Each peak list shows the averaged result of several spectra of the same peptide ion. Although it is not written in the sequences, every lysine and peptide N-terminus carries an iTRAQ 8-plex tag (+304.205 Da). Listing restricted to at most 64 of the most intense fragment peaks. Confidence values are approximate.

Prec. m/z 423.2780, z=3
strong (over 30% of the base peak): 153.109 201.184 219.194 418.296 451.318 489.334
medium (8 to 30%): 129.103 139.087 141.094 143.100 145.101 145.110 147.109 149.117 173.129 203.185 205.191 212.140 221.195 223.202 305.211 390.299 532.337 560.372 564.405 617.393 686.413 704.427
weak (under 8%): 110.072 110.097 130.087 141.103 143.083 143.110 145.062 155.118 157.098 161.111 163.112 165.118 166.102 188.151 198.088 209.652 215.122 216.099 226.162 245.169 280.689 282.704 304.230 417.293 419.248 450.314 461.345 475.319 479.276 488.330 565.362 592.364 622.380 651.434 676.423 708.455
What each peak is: 451.318 (y1), 226.162 (y1 2+), 564.405 (y2), 282.704 (y2 2+), 651.434 (y3), 708.455 (y4), 418.296 (b1), 489.334 (b2), 560.372 (b3), 617.393 (b4), 704.427 (b5), 686.413 (b5-H2O), 390.299 (a1), 461.345 (a2), 676.423 (a5), 143.083 (internal AA), 145.062 (internal GS), 198.088 (internal AGS-H2O), 216.099 (internal AGS), 305.211 (intact tag)
Likeliest peptide: LAAGSLK (high, 99%)
PTMs: only the fixed ones
Formula: C43[13C]14H102N14[15N]2O15
Calculated monoisotopic mass: 1266.8121 Da
Explained intensity: 48%
Source protein: Alanine--tRNA ligase (alaS, P00957)
Location: 537-543
Protein's organism: Escherichia coli
Order not fixed by the main ion series: none

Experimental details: Material from Escherichia coli was analysed. Fragment ions were generated by HCD.